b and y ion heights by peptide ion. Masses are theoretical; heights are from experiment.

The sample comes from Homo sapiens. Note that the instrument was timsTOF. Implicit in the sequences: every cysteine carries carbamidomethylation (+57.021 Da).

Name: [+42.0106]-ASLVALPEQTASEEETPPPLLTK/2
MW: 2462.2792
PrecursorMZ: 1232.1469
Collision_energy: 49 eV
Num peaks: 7
361.245 989 y3
597.361 999 b6
668.434 575 y6
765.487 605 y7
866.535 838 y8
951.515 394 b9
1124.620 394 y10

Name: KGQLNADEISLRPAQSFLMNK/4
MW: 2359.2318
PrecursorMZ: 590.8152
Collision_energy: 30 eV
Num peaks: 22
261.156 548 y2
314.182 354 b3
427.266 457 b4
505.280 325 y4
541.309 491 b5
596.319 177 y10²⁺
612.346 320 b6
652.349 183 y5
652.861 702 y11²⁺
663.362 605 b12²⁺
696.377 617 y12²⁺
727.373 274 b7
739.381 240 y6
747.407 485 b14²⁺
752.919 371 y13²⁺
817.440 639 y14²⁺
854.952 577 b16²⁺
856.416 999 b8
928.487 891 b17²⁺
967.494 542 y17²⁺
969.500 320 b9
1035.529 525 y9

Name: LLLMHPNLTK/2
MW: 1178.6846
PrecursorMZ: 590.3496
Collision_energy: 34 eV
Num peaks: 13
248.160 574 y2
340.259 522 b3
471.300 440 b4
572.340 574 y5
608.359 492 b5
705.412 671 b6
709.399 999 y6
819.455 403 b7
840.440 231 y7
932.539 201 b8
953.524 485 y8
1033.586 358 b9
1066.608 320 y9

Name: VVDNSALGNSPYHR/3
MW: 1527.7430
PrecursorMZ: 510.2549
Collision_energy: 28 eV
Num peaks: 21
286.651 643 y4²⁺
312.178 609 y2
314.171 385 b3
387.188 560 y6²⁺
415.699 736 y7²⁺
472.241 906 y8²⁺
515.246 141 b5
551.275 746 y10²⁺
572.294 643 y4
586.283 361 b6
608.297 395 y11²⁺
659.326 507 y5
665.810 945 y12²⁺
715.345 458 y13²⁺
756.389 487 b8
773.369 273 y6
830.390 999 y7
870.432 190 b9
943.474 395 y8
1014.512 424 y9
1101.544 366 y10

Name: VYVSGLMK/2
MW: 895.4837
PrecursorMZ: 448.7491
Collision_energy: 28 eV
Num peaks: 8
263.139 204 b2
278.153 245 y2
391.237 161 y3
448.259 149 y4
449.239 259 b4
535.291 221 y5
634.359 999 y6
797.423 228 y7

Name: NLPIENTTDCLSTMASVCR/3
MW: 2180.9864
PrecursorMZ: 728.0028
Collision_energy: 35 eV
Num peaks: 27
228.134 110 b2
325.187 204 b3
335.150 123 y2
362.167 231 y6²⁺
412.691 204 y7²⁺
434.218 103 y3
438.271 67 b4
456.207 169 y8²⁺
521.250 507 y4
567.314 62 b5
592.287 999 y5
592.765 120 y10²⁺
681.357 105 b6
723.328 419 y6
751.326 152 y13²⁺
782.404 87 b7
824.375 364 y7
872.869 139 y15²⁺
883.452 90 b8
911.407 470 y8
977.937 129 y17²⁺
998.479 39 b9
1024.491 113 y9
1158.510 90 b10
1184.522 165 y10
1271.594 65 b11
1299.549 105 y11

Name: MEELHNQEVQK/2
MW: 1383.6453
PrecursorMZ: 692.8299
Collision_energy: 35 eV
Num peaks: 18
261.090 414 b2
275.171 150 y2
374.240 431 y3
390.133 999 b3
503.217 446 b4
503.282 380 y4
631.341 382 y5
640.276 752 b5
745.384 405 y6
754.319 601 b6
882.377 210 b7
882.443 255 y7
995.527 118 y8
1011.420 306 b8
1110.488 306 b9
1124.569 172 y9
1238.547 358 b10
1253.612 82 y10

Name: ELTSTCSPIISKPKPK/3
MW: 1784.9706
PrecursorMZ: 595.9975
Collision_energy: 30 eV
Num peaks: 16
244.166 577 y2
372.261 270 y3
455.808 314 y8²⁺
469.313 252 y4
504.334 459 y9²⁺
547.850 544 y10²⁺
627.866 426 y11²⁺
678.389 488 y12²⁺
684.440 333 y6
721.905 574 y13²⁺
772.429 999 y14²⁺
797.524 163 y7
910.608 200 y8
1007.661 170 y9
1094.693 178 y10
1254.724 207 y11

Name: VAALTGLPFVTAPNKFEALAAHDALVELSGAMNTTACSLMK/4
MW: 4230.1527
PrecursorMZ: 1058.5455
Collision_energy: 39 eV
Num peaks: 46
242.150 280 b3
278.153 282 y2
355.234 186 b4
391.237 115 y3
456.282 337 b5
478.269 330 y4
513.241 218 y9²⁺
513.303 218 b6
578.762 128 y10²⁺
614.280 163 y11²⁺
626.387 431 b7
638.300 355 y5
642.791 999 y12²⁺
686.307 277 y13²⁺
709.337 341 y6
742.849 275 y14²⁺
807.370 192 y15²⁺
810.385 330 y7
870.508 156 b9
878.985 165 b17²⁺
911.432 635 y8
913.446 121 y17²⁺
969.577 131 b10
971.046 218 b19²⁺
1006.564 163 b20²⁺
1025.475 502 y9
1110.526 176 y21²⁺
1110.612 110 b22²⁺
1141.662 115 b12
1156.516 447 y10
1202.587 167 y23²⁺
1203.644 316 b24²⁺
1227.553 85 y11
1260.187 128 b25²⁺
1284.574 218 y12
1302.627 174 y25²⁺
1309.721 266 b26²⁺
1371.607 151 y13
1374.242 234 b27²⁺
1430.784 82 b28²⁺
1440.209 163 y27²⁺
1474.300 183 b29²⁺
1484.691 215 y14
1538.329 133 b31²⁺
1603.850 305 b32²⁺
1613.733 101 y15

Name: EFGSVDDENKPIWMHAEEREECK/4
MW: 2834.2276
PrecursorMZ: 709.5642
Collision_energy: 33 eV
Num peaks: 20
307.143 602 y2
361.169 698 y5²⁺
421.172 841 b4
425.690 999 y6²⁺
436.186 684 y3
525.730 876 y8²⁺
594.259 534 y9²⁺
659.779 903 y10²⁺
666.309 678 b12²⁺
721.330 520 y5
752.819 650 y11²⁺
809.361 862 y12²⁺
850.372 397 y6
857.887 876 y13²⁺
921.935 404 y14²⁺
978.956 841 y15²⁺
979.415 301 y7
1050.452 315 y8
1100.991 322 y17²⁺
1158.505 438 y18²⁺

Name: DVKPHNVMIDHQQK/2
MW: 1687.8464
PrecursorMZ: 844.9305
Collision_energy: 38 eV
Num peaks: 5
540.289 604 y4
790.421 476 b7
899.440 999 y7
998.509 290 y8
1346.663 674 y11

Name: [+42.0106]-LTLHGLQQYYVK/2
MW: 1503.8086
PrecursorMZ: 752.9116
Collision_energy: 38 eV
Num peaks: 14
246.181 761 y2
409.245 999 y3
507.293 246 b4
564.314 982 b5
572.308 753 y4
677.398 622 b6
700.366 598 y5
805.457 459 b7
933.515 377 b8
941.509 532 y7
998.531 328 y8
1096.579 909 b9
1248.674 377 y10
1259.642 450 b10

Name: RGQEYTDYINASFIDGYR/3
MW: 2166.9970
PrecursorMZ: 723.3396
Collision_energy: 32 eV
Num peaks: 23
395.204 710 y3
471.231 310 b4
507.220 604 b8²⁺
510.231 213 y4
563.762 468 b9²⁺
578.293 442 y10²⁺
623.315 739 y5
634.294 803 b5
656.302 417 b11²⁺
699.818 149 b12²⁺
717.338 140 y12²⁺
735.342 149 b6
770.383 999 y6
850.369 429 b7
857.415 302 y7
887.408 149 b15²⁺
915.918 442 b16²⁺
928.452 166 y8
1013.432 625 b8
1042.495 302 y9
1126.516 463 b9
1240.559 302 b10
1398.628 289 b12

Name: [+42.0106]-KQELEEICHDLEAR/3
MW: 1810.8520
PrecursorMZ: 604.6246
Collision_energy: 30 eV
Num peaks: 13
246.156 746 y2
375.199 643 y3
450.703 691 y7²⁺
488.283 999 y4
541.298 773 b4
603.310 766 y5
605.282 500 b9²⁺
740.369 370 y6
757.351 479 y12²⁺
799.383 253 b6
900.399 520 y7
1013.483 417 y8
1142.526 205 y9